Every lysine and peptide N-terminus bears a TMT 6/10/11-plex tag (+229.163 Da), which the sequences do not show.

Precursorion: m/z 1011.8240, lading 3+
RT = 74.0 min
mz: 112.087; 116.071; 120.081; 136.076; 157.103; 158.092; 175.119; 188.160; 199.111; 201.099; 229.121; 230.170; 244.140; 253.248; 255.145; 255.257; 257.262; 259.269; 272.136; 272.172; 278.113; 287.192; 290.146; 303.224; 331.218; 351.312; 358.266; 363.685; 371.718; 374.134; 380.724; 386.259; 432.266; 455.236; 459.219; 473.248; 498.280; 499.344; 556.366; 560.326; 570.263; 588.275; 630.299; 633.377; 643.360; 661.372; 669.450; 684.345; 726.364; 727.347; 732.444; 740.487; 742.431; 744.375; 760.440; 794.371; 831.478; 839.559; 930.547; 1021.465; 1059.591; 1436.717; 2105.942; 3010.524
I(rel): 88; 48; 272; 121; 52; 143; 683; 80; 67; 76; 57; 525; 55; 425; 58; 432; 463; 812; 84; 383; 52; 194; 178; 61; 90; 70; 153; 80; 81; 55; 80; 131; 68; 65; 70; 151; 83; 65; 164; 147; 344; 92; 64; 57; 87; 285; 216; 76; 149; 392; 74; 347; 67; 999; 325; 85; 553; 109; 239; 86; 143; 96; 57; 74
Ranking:
1. TTQTVAVEFDTFYNAAWDPSNRDR, 90%
Calculated mass: 3032.4467 Da
Mass error: +1.1 ppm
Matched intensity: 54%
Bonds covered: 11 of 23
Residues whose order the peaks leave open: F9-D18, P19-R22
Peak identities:
y6 744.375
y1 175.119
b6 831.478
cleaved tag 230.170
y6-NH3 727.347
internal-PSNRD 570.263
b5 760.440
b4 661.372
imm(F) 120.081
b7 930.547
y2 290.146
y6-H2O 726.364
b3 560.326
y1-NH3 158.092
b8 1059.591
imm(Y) 136.076
b1 331.218
imm(R-NH3) 112.087
b4-H2O 643.360
y2-H2O 272.136
y6-H2O++ 363.685
a5 732.444
b2 432.266
b5-H2O 742.431
internal-PSNR 455.236
y5-NH3 630.299
a1 303.224
a4 633.377
internal-YN 278.113

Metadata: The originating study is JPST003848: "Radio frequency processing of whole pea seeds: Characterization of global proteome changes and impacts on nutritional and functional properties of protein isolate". Sample: Lathyrus oleraceus subsp. oleraceus. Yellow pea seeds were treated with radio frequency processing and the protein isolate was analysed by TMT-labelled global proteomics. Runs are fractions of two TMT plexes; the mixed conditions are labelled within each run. Conditions of this sample: material: seed protein isolate. Protease for the digest: trypsin. Spectrometer: Q Exactive.